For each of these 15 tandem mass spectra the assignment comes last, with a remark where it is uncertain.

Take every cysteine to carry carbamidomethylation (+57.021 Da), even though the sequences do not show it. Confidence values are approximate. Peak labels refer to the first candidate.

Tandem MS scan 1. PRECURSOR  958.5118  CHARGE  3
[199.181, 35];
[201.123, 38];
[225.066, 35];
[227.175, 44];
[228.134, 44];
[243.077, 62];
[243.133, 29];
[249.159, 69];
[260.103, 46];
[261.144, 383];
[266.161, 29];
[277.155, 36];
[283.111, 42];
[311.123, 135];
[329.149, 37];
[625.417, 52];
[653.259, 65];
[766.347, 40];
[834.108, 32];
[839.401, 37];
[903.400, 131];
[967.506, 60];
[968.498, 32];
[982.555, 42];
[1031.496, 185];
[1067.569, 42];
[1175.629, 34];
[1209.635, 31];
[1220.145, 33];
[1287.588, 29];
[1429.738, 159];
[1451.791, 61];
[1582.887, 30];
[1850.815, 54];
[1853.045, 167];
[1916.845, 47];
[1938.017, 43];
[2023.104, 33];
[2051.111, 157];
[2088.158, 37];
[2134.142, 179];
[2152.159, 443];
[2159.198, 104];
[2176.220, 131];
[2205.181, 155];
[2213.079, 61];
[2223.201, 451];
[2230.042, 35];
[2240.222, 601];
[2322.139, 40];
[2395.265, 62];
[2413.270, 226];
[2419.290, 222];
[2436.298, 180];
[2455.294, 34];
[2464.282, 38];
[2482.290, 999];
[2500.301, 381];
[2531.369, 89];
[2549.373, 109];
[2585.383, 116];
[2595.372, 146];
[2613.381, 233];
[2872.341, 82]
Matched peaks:
m/z 2482.290: b22-H2O
m/z 2223.201: b20
m/z 2152.159: b19
m/z 261.144: y2
m/z 2500.301: b22
m/z 2613.381: b23
m/z 2413.270: b21
m/z 1031.496: b8
m/z 2436.298: b22-CH4SO
m/z 2134.142: b19-H2O
m/z 2051.111: b18
m/z 2205.181: b20-H2O
m/z 2595.372: b23-H2O
m/z 903.400: b7
m/z 2585.383: a23
m/z 2549.373: b23-CH4SO
m/z 2159.198: b20-CH4SO
m/z 653.259: b5
m/z 2395.265: b21-H2O
m/z 227.175: int IL
m/z 228.134: int NI
m/z 1938.017: b17
m/z 1067.569: b19-H2O++
m/z 283.111: a2
m/z 766.347: b6
m/z 201.123: int LS
m/z 839.401: b7-CH4SO
m/z 2088.158: b19-CH4SO
m/z 199.181: int IL-CO
m/z 2023.104: a18
m/z 266.161: int HK
m/z 243.133: y2-H2O
Plausible peptides:
* M(ox)YDNILHKPLSLRPGVSLTAW(kyn)SILE (confidence 0.35)

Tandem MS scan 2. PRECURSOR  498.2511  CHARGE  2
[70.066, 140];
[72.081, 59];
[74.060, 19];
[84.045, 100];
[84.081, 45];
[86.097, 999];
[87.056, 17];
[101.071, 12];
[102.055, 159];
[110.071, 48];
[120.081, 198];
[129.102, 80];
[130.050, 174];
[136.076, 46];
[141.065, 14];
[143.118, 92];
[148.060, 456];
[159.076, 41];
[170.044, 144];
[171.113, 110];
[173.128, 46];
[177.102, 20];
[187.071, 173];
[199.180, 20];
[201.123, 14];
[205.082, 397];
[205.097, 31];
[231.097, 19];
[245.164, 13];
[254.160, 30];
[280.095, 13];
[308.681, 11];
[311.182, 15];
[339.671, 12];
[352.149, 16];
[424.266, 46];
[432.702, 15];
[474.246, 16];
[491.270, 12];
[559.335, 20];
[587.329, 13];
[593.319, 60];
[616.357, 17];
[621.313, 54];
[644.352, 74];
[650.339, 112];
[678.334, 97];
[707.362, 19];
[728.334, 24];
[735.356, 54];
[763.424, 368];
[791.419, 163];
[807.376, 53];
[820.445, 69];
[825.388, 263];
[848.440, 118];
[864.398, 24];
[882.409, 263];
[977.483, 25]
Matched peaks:
m/z 86.097: L/I immonium
m/z 148.060: y1
m/z 205.082: y2
m/z 763.424: a7
m/z 882.409: y8
m/z 825.388: y7
m/z 120.081: F immonium
m/z 130.050: y1-H2O
m/z 187.071: y2-H2O
m/z 791.419: b7
m/z 102.055: E immonium
m/z 70.066: P immonium
m/z 848.440: b8
m/z 171.113: b2
m/z 84.045: E-H2O immonium
m/z 678.334: int PRYGFG
m/z 143.118: a2
m/z 644.352: b6
m/z 820.445: a8
m/z 621.313: int PRYGF
m/z 807.376: y7-H2O
m/z 424.266: b4
m/z 136.076: Y immonium
m/z 205.097: int GF
m/z 254.160: int PR
m/z 728.334: y6
m/z 864.398: y8-H2O
m/z 177.102: int GF-CO
m/z 559.335: a5
m/z 616.357: a6
m/z 474.246: int GPRY
m/z 352.149: y3
m/z 311.182: int GPR
m/z 432.702: y8-H2O++
m/z 587.329: b5
Plausible peptides:
* LGPRYGFGE (confidence 0.99)

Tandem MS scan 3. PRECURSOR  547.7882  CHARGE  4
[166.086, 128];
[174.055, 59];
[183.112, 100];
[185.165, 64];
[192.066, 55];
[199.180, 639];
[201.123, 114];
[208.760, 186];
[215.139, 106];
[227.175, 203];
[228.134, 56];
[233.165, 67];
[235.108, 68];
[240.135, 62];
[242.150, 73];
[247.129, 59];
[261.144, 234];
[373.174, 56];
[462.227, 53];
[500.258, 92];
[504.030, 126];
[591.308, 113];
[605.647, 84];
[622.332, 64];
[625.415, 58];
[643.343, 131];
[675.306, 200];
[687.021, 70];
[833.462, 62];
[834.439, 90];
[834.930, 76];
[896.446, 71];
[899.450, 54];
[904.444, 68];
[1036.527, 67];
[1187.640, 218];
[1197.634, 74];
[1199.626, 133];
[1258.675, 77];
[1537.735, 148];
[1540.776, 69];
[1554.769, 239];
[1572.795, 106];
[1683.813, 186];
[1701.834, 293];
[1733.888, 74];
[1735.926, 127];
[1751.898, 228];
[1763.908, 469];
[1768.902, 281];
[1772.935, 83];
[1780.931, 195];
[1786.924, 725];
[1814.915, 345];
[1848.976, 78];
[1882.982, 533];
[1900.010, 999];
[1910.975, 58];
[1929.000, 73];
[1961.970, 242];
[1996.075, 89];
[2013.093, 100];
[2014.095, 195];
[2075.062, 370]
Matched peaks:
m/z 1187.640: y12
m/z 675.306: y7
m/z 1572.795: y16-NH3
m/z 500.258: b4
m/z 605.647: y18+++
m/z 1258.675: y13
m/z 834.930: y17-H2O++
m/z 904.444: y9
m/z 899.450: y18-NH3++
Plausible peptides:
* SRQQPM(ox)ALAVALTKGGEARGE at M+2 (confidence 0.45)

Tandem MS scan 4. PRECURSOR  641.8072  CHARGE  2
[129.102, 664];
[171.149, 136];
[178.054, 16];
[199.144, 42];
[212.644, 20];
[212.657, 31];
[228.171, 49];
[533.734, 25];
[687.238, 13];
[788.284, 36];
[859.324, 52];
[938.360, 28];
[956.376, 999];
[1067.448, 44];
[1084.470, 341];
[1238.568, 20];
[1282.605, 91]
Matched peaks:
m/z 956.376: y9
m/z 1084.470: y10
m/z 171.149: a2
m/z 1282.605: prec
m/z 859.324: y8
m/z 228.171: int VK
m/z 1067.448: y10-NH3
m/z 199.144: b2
m/z 788.284: y7
m/z 938.360: y9-H2O
m/z 533.734: y10-H2O++
m/z 687.238: y6
Plausible peptides:
* VVKPATMSNNAE with a sodium ion in place of a proton (+21.982 Da) (unlocalised) (confidence 0.40)

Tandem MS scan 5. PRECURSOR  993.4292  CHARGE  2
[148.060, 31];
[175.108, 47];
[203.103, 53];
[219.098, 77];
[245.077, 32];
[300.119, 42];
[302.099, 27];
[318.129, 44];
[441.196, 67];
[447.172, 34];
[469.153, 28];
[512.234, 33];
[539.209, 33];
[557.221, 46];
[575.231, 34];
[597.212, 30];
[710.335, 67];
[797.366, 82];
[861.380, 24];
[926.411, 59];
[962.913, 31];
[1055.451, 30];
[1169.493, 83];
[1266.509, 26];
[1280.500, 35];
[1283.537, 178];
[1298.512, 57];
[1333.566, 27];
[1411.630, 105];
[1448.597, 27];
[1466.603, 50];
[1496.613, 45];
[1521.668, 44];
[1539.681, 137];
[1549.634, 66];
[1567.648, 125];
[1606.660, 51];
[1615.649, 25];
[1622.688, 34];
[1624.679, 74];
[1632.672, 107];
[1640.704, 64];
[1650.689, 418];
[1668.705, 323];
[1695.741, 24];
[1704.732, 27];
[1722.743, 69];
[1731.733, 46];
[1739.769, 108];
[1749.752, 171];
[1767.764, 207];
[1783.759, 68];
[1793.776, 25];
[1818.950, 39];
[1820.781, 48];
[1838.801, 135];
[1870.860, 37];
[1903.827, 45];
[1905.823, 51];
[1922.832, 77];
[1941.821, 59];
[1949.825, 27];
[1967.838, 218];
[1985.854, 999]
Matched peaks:
m/z 1985.854: prec
m/z 1650.689: b16-H2O
m/z 1668.705: b16
m/z 1767.764: b17
m/z 1283.537: y12
m/z 1749.752: b17-H2O
m/z 1539.681: y15
m/z 1838.801: b18
m/z 1567.648: b15
m/z 1739.769: a17
m/z 1411.630: y13
m/z 1169.493: y11
m/z 219.098: y2
m/z 1783.759: y17
m/z 1549.634: b15-H2O
m/z 1640.704: a16
m/z 926.411: y9
m/z 1298.512: b12
m/z 203.103: b2
m/z 1820.781: b18-H2O
m/z 175.108: a2
m/z 557.221: b6-H2O
m/z 1496.613: b14
m/z 318.129: b3
m/z 1521.668: y15-H2O
m/z 300.119: b3-H2O
m/z 1280.500: b12-H2O
m/z 447.172: b4
m/z 575.231: b6
m/z 245.077: int DE
m/z 148.060: y1
m/z 1055.451: y10
m/z 302.099: int DEG
m/z 1266.509: y12-NH3
Plausible peptides:
* TTDEGAKNNEESPTATVAE + a sodium ion in place of a proton (+21.982 Da) (site open) (confidence 0.90)

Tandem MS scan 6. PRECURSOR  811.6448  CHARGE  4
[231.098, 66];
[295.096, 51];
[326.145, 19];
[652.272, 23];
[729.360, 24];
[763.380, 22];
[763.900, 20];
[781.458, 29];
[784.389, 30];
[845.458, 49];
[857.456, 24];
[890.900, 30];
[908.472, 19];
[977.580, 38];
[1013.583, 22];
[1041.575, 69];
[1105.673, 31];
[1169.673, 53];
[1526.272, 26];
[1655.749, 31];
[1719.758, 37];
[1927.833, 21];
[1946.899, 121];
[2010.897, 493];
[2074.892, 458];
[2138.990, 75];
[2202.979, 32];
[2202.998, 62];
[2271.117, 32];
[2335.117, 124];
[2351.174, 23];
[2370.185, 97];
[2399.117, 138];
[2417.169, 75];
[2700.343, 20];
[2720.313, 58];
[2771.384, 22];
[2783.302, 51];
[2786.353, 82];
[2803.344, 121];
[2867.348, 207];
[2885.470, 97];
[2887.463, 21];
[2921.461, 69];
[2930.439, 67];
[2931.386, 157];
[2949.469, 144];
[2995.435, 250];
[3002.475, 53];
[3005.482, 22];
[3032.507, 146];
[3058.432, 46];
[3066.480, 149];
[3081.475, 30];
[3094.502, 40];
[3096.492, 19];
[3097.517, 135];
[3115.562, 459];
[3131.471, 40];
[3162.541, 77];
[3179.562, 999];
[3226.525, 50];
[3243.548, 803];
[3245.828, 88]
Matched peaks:
m/z 3243.548: prec
m/z 2074.892: y18
m/z 2995.435: y26-CH4SO
m/z 2867.348: y25-CH4SO
m/z 3066.480: y27-CH4SO
m/z 3032.507: b27-CH4SO
m/z 2399.117: y21
m/z 1041.575: b9
m/z 2202.998: y19
m/z 1169.673: b10
m/z 845.458: b7
m/z 977.580: b9-CH4SO
m/z 1719.758: y15
m/z 1105.673: b10-CH4SO
m/z 781.458: b7-CH4SO
m/z 1013.583: a9
m/z 3096.492: b27
Plausible peptides:
* LAKM(ox)KQEPVKPEEGRDM(diox)ANRIGAFGYME (confidence 0.20)
* LAKM(ox)KQEPVKPEEGRDMANRIGAFGYM(diox)E (confidence 0.15)
These differ only in where the modification sits.

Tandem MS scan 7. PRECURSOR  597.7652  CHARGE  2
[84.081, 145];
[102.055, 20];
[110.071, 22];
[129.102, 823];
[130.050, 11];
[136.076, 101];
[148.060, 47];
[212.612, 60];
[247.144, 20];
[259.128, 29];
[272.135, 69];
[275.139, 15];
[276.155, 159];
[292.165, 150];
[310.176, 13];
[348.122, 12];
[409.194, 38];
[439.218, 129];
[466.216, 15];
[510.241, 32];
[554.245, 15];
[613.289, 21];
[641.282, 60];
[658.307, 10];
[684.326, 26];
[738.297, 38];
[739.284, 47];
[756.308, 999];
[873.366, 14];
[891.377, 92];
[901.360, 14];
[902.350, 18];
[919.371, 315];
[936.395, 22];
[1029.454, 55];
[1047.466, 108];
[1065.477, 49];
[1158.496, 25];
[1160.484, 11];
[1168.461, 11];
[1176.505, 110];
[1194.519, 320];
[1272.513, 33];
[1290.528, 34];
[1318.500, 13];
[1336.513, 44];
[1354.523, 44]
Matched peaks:
m/z 756.308: b6
m/z 1194.519: prec
m/z 919.371: b7
m/z 276.155: y2
m/z 292.165: int YK
m/z 84.081: K-NH3 immonium
m/z 439.218: y3
m/z 1047.466: b8
m/z 136.076: Y immonium
m/z 891.377: a7
m/z 272.135: b2
m/z 641.282: b5
m/z 1029.454: b8-H2O
m/z 148.060: y1
m/z 739.284: b6-NH3
m/z 738.297: b6-H2O
m/z 409.194: b3
m/z 510.241: b4
m/z 259.128: y2-NH3
m/z 110.071: H immonium
m/z 613.289: a5
m/z 102.055: E immonium
m/z 902.350: b7-NH3
m/z 554.245: y4
m/z 901.360: b7-H2O
m/z 348.122: int TMD
m/z 130.050: y1-H2O
Plausible peptides:
* RDHTMDYKE (confidence 0.99)

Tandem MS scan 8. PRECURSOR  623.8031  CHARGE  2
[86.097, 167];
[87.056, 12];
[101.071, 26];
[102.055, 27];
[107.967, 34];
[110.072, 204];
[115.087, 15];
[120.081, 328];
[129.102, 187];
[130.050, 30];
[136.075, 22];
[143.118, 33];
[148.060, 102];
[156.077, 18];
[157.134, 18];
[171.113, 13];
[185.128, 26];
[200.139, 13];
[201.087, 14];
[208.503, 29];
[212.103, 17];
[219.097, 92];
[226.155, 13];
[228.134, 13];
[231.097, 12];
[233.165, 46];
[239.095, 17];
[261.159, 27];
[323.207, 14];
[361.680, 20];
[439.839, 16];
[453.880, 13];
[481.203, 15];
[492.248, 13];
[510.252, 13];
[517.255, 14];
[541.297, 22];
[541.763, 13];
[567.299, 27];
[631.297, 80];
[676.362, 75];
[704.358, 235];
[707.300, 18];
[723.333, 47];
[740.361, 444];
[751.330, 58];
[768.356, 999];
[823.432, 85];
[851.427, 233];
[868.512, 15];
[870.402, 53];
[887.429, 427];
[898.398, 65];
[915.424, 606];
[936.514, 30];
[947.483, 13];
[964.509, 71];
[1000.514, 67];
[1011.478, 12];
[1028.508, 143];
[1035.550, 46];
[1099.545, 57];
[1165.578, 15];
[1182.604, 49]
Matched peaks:
m/z 768.356: b6
m/z 915.424: b7
m/z 740.361: a6
m/z 887.429: a7
m/z 120.081: F immonium
m/z 704.358: b6-CH4SO
m/z 851.427: b7-CH4SO
m/z 110.072: H immonium
m/z 86.097: L/I immonium
m/z 1028.508: b8
m/z 148.060: y1
m/z 219.097: y2
m/z 631.297: b5
m/z 964.509: b8-CH4SO
m/z 1000.514: a8
m/z 898.398: b7-NH3
m/z 751.330: b6-NH3
m/z 1099.545: b9
m/z 1035.550: b9-CH4SO
m/z 233.165: int FI-CO
m/z 130.050: y1-H2O
m/z 102.055: E immonium
m/z 261.159: int FI
m/z 567.299: b5-CH4SO
m/z 185.128: int IA
m/z 157.134: int IA-CO
m/z 517.255: b4
m/z 201.087: y2-H2O
m/z 541.763: b9-NH3++
m/z 87.056: a1
m/z 1011.478: b8-NH3
Plausible peptides:
* NRM(ox)VNHFIAE (confidence 0.99)

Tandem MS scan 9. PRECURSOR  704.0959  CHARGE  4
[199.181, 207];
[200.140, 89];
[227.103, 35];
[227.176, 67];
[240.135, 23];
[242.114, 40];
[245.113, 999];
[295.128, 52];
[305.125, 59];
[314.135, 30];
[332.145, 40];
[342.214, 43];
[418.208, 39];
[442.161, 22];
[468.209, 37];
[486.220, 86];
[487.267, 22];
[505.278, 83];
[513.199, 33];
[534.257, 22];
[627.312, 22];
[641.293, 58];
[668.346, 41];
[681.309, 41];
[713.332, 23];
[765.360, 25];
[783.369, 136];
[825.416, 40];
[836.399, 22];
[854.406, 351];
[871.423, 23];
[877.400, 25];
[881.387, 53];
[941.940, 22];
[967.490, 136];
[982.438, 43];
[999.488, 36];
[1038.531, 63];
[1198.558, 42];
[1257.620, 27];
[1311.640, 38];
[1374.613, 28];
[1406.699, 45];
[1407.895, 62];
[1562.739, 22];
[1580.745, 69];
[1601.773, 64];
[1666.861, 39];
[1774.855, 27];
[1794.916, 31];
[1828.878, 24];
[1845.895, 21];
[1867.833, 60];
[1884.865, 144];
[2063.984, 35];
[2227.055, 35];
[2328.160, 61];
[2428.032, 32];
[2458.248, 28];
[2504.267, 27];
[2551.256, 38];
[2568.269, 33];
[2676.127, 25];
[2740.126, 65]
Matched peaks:
m/z 245.113: y2
m/z 854.406: b8
m/z 783.369: b7
m/z 967.490: b9
m/z 200.140: int AK
m/z 486.220: y5
m/z 505.278: b5
m/z 1038.531: b10
m/z 342.214: b4
m/z 1198.558: b11
m/z 668.346: b6
m/z 825.416: b15-NH3++
m/z 242.114: int PGS
m/z 332.145: y3
m/z 1666.861: b15
m/z 1311.640: b12
m/z 2551.256: b23-NH3
m/z 468.209: y5-H2O
m/z 227.103: y2-H2O
m/z 513.199: int YYDA
m/z 2568.269: b23
m/z 1794.916: b16
m/z 314.135: y3-H2O
m/z 2504.267: b23-CH4SO
m/z 1774.855: y15
m/z 765.360: b7-H2O
m/z 1828.878: y16-NH3
m/z 871.423: y8
m/z 836.399: b8-H2O
m/z 487.267: b5-H2O
m/z 442.161: int YYD
m/z 1845.895: y16
Plausible peptides:
* AAAKYYDAIACLKNLQM(ox)KEQPGSPE at M+1 (confidence 0.99)

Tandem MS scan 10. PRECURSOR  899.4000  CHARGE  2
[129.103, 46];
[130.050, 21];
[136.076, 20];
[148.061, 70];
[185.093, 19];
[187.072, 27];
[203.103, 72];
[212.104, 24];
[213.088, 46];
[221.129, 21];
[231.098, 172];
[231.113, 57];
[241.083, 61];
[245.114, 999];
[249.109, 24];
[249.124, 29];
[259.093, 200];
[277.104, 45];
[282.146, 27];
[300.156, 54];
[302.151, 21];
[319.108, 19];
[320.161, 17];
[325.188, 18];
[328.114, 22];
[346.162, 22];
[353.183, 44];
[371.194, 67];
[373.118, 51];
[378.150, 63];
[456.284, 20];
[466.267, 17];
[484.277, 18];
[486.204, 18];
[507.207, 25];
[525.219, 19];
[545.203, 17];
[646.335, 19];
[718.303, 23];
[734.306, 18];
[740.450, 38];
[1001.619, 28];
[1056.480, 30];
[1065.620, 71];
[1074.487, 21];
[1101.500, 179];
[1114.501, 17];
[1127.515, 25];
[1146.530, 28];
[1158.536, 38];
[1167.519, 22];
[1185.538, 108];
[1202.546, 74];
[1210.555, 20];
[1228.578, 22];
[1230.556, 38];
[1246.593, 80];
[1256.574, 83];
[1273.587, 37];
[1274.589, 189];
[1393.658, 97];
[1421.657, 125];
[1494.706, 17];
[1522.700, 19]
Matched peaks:
m/z 259.093: y2-H2O
m/z 1101.500: b10
m/z 1202.546: b11
m/z 148.061: y1
m/z 378.150: y3
m/z 277.104: y2
m/z 1273.587: b12
m/z 507.207: y4-H2O
m/z 328.114: int PDD
m/z 130.050: y1-H2O
m/z 302.151: int TAF-H2O
m/z 525.219: y4
m/z 320.161: int TAF
Plausible peptides:
* AGPDDIRNFDTAFTEE (confidence 0.90)

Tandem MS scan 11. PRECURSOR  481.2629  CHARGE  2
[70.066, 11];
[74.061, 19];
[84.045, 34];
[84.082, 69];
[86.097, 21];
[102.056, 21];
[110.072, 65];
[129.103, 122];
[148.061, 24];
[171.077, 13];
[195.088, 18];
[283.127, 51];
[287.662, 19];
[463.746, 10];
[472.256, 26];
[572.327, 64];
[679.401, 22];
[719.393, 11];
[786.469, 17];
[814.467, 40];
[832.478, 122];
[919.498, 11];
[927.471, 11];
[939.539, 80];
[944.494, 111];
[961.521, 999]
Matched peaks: none made
Plausible peptides: unidentified

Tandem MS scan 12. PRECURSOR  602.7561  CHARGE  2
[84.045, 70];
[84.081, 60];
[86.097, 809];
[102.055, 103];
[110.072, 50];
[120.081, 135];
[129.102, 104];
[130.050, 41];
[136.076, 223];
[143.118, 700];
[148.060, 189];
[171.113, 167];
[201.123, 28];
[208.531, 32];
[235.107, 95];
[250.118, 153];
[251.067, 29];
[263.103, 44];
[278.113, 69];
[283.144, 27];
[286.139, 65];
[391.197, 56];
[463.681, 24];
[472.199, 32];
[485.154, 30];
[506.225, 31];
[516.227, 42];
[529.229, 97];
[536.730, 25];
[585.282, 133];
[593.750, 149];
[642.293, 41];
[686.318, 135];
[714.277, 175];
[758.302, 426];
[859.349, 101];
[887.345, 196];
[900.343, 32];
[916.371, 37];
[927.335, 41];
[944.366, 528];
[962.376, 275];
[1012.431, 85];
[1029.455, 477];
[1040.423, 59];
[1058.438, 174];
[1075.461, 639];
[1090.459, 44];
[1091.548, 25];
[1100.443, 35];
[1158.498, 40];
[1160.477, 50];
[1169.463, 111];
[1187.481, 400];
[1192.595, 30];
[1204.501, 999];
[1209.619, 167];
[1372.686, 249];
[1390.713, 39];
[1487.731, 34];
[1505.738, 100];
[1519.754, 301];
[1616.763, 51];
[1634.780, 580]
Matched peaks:
m/z 1204.501: prec
m/z 86.097: L/I immonium
m/z 944.366: b8
m/z 136.076: Y immonium
m/z 887.345: b7
m/z 148.060: y1
m/z 250.118: a2
m/z 593.750: prec-H2O++
m/z 102.055: E immonium
m/z 859.349: a7
m/z 84.045: E-H2O immonium
m/z 278.113: b2
m/z 1040.423: b9-NH3
m/z 391.197: b3
m/z 1090.459: y9
m/z 130.050: y1-H2O
m/z 927.335: b8-NH3
m/z 916.371: a8
m/z 485.154: y4
Plausible peptides:
* NYLLTDEGLE with a calcium ion in place of two protons (+37.947 Da) (unlocalised) (confidence 0.75)

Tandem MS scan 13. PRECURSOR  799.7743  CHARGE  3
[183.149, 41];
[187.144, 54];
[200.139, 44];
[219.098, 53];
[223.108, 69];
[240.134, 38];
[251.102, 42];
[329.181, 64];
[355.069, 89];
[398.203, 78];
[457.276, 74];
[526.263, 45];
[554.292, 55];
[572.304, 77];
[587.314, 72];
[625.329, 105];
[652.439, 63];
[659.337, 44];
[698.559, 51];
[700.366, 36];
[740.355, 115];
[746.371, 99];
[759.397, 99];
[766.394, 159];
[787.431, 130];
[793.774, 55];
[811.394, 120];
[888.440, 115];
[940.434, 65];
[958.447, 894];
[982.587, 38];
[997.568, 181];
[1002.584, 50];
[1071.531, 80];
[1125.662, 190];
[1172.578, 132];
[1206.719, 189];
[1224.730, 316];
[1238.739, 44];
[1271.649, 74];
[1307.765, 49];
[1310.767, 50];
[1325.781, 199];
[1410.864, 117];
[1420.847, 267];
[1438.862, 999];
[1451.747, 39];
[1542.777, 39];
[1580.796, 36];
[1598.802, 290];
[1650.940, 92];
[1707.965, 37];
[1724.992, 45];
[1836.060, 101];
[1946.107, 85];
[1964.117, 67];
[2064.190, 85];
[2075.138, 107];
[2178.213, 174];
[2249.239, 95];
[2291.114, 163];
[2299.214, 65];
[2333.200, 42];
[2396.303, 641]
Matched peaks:
m/z 1438.862: b13
m/z 958.447: y9
m/z 2396.303: prec
m/z 1224.730: b11
m/z 1420.847: b13-H2O
m/z 1325.781: b12
m/z 1125.662: b10
m/z 1206.719: b11-H2O
m/z 997.568: b9
m/z 2178.213: b20
m/z 1172.578: y11
m/z 787.431: b7
m/z 1410.864: a13
m/z 625.329: int PDGKQV
m/z 1836.060: b17
m/z 746.371: y7
m/z 2249.239: b21
m/z 1650.940: b15
m/z 1946.107: b18-H2O
m/z 1071.531: y10
m/z 398.203: int PDGK
m/z 572.304: b5
m/z 457.276: b4
m/z 1271.649: y12
m/z 1964.117: b18
m/z 940.434: y9-H2O
m/z 329.181: b3
m/z 652.439: int PIKVTL
m/z 554.292: b5-H2O
m/z 219.098: y2
m/z 1307.765: b12-H2O
m/z 526.263: int PDGKQ
m/z 659.337: b6
m/z 200.139: b2
m/z 1707.965: b16
Plausible peptides:
* KAEKDSKPIKVTLPDGKQVDAE at M+1 (confidence 0.99)

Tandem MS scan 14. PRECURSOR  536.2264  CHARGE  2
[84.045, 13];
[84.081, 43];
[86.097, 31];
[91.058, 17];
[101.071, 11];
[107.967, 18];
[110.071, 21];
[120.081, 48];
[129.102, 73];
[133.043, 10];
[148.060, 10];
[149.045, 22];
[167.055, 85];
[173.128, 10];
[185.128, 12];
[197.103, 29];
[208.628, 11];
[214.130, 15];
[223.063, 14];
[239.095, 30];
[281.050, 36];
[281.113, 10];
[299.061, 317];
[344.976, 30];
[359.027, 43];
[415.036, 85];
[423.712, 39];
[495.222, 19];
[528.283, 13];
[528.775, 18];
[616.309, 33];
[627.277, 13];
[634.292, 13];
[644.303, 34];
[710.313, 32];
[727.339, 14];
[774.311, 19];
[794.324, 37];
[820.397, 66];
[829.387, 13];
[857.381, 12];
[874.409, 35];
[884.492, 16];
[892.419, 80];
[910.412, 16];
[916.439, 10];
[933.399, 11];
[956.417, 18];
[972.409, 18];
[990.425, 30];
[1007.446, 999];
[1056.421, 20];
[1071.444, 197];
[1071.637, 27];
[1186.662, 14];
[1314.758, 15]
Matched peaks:
m/z 1071.444: prec
m/z 120.081: F immonium
m/z 794.324: y7-CH4SO
m/z 874.409: b8-CH4SO
m/z 644.303: b6
m/z 616.309: a6
m/z 197.103: b2-NH3
m/z 774.311: b7-NH3
m/z 214.130: b2
m/z 727.339: b7-CH4SO
m/z 634.292: y6-CH4SO
m/z 627.277: b6-NH3
m/z 133.043: C(cam) immonium
m/z 281.113: y2
Plausible peptides:
* GRCGGRM(ox)FD (confidence 0.75)

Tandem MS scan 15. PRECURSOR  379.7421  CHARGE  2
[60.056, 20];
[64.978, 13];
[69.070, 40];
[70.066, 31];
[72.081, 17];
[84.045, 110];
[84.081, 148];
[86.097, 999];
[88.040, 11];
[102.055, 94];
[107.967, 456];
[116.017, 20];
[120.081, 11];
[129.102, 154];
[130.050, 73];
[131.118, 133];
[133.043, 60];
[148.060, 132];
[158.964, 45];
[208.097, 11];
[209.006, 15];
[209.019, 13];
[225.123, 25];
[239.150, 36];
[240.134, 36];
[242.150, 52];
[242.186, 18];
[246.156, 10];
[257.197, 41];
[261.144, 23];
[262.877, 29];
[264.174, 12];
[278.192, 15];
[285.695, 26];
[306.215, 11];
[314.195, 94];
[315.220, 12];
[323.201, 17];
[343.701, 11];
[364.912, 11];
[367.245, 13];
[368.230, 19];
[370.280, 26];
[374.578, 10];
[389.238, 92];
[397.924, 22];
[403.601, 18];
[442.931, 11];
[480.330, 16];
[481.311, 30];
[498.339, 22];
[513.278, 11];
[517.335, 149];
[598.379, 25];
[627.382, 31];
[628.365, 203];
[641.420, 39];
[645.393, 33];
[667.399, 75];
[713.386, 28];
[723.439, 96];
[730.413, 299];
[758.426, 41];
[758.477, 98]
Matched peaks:
m/z 86.097: L/I immonium
m/z 84.081: K-NH3 immonium
m/z 148.060: y1
m/z 84.045: E-H2O immonium
m/z 758.477: prec
m/z 102.055: E immonium
m/z 130.050: y1-H2O
m/z 242.150: int IGA
m/z 257.197: b2
m/z 481.311: b5-NH3
m/z 370.280: b3
m/z 261.144: y2
m/z 498.339: b5
m/z 480.330: b5-H2O
m/z 306.215: b6++
Plausible peptides:
* KKIGALE (confidence 0.35)

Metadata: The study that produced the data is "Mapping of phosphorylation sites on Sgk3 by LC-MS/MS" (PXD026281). Species sampled: Homo sapiens. Affinity- and ion-exchange-purified Sgk3 was reduced, alkylated with iodoacetamide, digested with GluC in urea/ammonium bicarbonate, and desalted on C18 stagetips. Nano-LC on a C18 column with a 60 min gradient, then data-dependent HCD on a Q Exactive HF or HF-X. The proteins were cleaved with Glu-C. Peaks come from MaxQuant's processed lists, in which most multiply charged fragments are given as 1+.